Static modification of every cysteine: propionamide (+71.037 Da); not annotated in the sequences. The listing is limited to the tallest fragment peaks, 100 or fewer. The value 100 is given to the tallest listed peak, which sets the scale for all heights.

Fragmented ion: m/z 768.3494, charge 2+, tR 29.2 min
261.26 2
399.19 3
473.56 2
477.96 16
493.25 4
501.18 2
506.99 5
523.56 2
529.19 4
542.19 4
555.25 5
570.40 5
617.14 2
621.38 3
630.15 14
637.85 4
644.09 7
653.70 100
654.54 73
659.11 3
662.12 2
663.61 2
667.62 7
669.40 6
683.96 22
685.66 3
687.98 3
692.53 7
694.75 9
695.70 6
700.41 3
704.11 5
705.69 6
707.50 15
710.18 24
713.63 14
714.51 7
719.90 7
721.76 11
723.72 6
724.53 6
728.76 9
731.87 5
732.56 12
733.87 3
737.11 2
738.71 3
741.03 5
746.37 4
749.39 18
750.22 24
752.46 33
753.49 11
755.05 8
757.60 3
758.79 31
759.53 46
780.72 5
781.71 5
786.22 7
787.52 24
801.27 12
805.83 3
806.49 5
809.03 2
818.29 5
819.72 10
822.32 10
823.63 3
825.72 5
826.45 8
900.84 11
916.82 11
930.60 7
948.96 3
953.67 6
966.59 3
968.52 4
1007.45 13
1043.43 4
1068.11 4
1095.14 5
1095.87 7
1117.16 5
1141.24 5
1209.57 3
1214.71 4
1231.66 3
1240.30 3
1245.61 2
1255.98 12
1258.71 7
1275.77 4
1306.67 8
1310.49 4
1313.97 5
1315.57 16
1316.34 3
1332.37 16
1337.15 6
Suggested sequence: YNYEQQQNYTGK, highly likely, 90%
PTMs: none
Calculated monoisotopic mass: 1534.6688 Da
Bonds covered: 4 of 11
Identified fragments: 542.19 (a4), 630.15 (y10^2+), 710.18 (y6), 759.53 (parent-H2O^2+), 826.45 (b6), 966.59 (y8), 1258.71 (y10), 1315.57 (b10-NH3), 1332.37 (b10)

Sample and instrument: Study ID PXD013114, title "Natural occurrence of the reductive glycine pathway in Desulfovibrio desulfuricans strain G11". The origin of the sample is Desulfovibrio falkowii. Tests whether Desulfovibrio desulfuricans strain G11 fixes CO2 through the reductive glycine pathway. Label-free proteomes of cells grown autotrophically (H2/CO2/sulphate) were compared with cells grown heterotrophically with added acetate (acetate/H2/CO2/sulphate), in biological replicates; only two heterotrophic runs are in this set. The sample: strain: G11 (DSM 7057); material: cells; medium: heterotrophic (acetate/H2/CO2/sulphate); time: late exponential phase. Proteins were digested with trypsin. Precursors were fragmented using CID; instrument: LTQ Orbitrap. Expect fragment mass errors of up to 0.5 m/z.